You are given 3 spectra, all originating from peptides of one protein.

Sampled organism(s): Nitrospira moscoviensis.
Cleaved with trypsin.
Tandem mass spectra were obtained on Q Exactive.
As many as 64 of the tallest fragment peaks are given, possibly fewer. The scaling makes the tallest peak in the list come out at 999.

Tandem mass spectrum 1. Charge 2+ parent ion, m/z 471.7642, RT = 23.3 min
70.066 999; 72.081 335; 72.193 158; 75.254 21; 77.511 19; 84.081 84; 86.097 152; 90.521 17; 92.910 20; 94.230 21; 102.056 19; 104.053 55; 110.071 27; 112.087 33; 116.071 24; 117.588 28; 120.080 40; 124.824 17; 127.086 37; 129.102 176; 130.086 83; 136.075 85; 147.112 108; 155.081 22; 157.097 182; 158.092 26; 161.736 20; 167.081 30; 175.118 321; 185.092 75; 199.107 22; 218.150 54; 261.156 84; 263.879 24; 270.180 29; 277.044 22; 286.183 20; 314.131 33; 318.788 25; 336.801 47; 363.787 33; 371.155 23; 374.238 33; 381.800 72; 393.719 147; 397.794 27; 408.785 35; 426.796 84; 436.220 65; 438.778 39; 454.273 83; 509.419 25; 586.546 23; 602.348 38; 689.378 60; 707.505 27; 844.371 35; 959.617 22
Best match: VGPSEVINK (prob. 0.99)
Annotated peaks:
  70.066 immonium P
  72.081 immonium V
  84.081 immonium K-NH3
  86.097 immonium L/I
  102.056 immonium E
  127.086 int GP-CO
  129.102 a2
  130.086 y1-NH3
  147.112 y1
  155.081 int GP
  157.097 b2
  167.081 int PS-H2O
  185.092 int PS
  261.156 y2
  314.131 int PSE
  371.155 int GPSE
  374.238 y3
  393.719 y7++
  602.348 y5
  689.378 y6

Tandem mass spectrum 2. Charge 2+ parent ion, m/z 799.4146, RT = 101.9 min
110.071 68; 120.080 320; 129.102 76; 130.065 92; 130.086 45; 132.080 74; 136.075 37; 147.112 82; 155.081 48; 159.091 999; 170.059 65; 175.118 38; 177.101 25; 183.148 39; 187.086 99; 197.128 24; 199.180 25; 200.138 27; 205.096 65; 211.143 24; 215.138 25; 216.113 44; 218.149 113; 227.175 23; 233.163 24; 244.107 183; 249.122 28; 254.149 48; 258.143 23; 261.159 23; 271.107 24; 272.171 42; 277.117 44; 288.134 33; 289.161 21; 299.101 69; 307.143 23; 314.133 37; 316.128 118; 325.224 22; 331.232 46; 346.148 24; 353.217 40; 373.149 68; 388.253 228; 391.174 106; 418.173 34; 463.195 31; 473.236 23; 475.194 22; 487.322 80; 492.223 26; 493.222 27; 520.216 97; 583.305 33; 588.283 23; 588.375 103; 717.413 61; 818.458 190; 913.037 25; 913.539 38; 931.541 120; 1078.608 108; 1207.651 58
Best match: FGWEFLTETVGLAK (prob. 0.99)
Annotated peaks:
  120.080 immonium F
  129.102 y1-H2O
  130.086 y1-NH3
  147.112 y1
  159.091 immonium W
  177.101 a2
  187.086 b2-H2O
  197.128 int LT-H2O
  200.138 y2-H2O
  205.096 b2
  215.138 int LT
  216.113 int GW-CO
  218.149 y2
  233.163 int FL-CO
  244.107 int GW
  249.122 int EF-CO
  258.143 int TVG
  261.159 int FL
  277.117 int EF
  288.134 int WE-CO
  316.128 int WE
  331.232 y3
  373.149 int GWE
  388.253 y4
  391.174 b3
  463.195 int WEF
  487.322 y5
  492.223 a4
  520.216 b4
  717.413 y7
  818.458 y8
  913.539 y9-H2O
  931.541 y9
  1078.608 y10
  1207.651 y11

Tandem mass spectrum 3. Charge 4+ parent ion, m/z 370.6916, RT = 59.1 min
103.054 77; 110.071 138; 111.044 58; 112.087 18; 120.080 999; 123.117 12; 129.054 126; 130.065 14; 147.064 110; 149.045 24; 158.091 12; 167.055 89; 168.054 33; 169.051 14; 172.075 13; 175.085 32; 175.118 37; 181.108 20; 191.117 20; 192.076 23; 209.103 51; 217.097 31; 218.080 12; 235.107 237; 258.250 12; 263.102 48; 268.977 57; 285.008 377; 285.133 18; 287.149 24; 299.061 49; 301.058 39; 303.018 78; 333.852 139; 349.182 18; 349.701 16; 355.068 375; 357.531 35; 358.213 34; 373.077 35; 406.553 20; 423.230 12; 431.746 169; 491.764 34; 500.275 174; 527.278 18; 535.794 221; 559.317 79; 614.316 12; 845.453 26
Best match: FDFAHFRPLSSR (prob. 0.99)
Annotated peaks:
  110.071 immonium H
  112.087 immonium R-NH3
  120.080 immonium F
  158.091 y1-NH3
  175.118 y1
  181.108 int AH-CO
  209.103 int AH
  235.107 a2
  263.102 b2
  285.133 int HF
  333.852 y8+++
  349.182 y3
  349.701 y6-NH3++
  357.531 y9+++
  358.213 y6++
  406.553 y10+++
  423.230 y7-NH3++
  431.746 y7++
  491.764 y8-NH3++
  500.275 y8++
  527.278 y9-NH3++
  535.794 y9++
  559.317 y5
  845.453 y7-NH3

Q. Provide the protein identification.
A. Alanine--tRNA ligase (alaS, A0A0K2GD80).

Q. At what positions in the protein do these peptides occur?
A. FGWEFLTETVGLAK (110-123), FDFAHFRPLSSR (597-608), VGPSEVINK (724-732).

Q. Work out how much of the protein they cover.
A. The sequence coverage is 35 of 877 residues, equal to 4%.